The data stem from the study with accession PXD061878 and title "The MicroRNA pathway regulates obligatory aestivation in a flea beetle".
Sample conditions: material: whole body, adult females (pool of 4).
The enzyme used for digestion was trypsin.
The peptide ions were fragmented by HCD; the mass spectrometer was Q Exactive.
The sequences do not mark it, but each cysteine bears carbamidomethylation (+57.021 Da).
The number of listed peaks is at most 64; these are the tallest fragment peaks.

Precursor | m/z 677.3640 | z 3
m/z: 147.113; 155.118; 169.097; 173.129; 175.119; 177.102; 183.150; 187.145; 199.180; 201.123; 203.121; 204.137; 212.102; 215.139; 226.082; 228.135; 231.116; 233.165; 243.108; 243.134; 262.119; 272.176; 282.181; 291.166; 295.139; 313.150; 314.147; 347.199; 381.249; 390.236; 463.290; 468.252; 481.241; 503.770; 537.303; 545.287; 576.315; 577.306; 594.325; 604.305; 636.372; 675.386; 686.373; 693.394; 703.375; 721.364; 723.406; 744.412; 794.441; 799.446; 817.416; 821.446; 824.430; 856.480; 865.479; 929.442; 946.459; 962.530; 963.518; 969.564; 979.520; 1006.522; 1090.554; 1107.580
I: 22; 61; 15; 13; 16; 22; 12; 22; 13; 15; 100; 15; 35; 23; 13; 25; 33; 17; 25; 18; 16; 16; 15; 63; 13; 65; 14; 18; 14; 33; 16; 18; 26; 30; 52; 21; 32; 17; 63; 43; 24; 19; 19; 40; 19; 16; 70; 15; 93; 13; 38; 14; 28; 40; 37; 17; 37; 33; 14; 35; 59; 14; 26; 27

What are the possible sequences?
1) VMPNTPALVQNAASVFVSGK (confidence 99%)

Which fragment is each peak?
203.121 is a2 | 794.441 is y8 | 723.406 is y7 | 313.150 is internal PNT | 291.166 is y3 | 594.325 is internal PNTPAL | 979.520 is y10 | 537.303 is y5 | 865.479 is y9 | 231.116 is b2 | 390.236 is y4 | 824.430 is b8 | 1107.580 is y11 | 1090.554 is y11-NH3 | 481.241 is internal PNTPA | 636.372 is y6 | 147.113 is y1 | 545.287 is y11-H2O^2 | 744.412 is y15^2 | 204.137 is y2 | 282.181 is internal PAL | 314.147 is internal QNA | 381.249 is internal PALV | 295.139 is internal PNT-H2O

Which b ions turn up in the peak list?
b2 and b8.

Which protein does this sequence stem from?
Pyrroline-5-carboxylate reductase (PSYICH_LOCUS8527, A0A9P0GCL4), residues 123 to 142.

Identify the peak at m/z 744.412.
m/z 744.412 is assigned as y15^2, that is, the last 15 residues (PALVQNAASVFVSGK), charge 2+.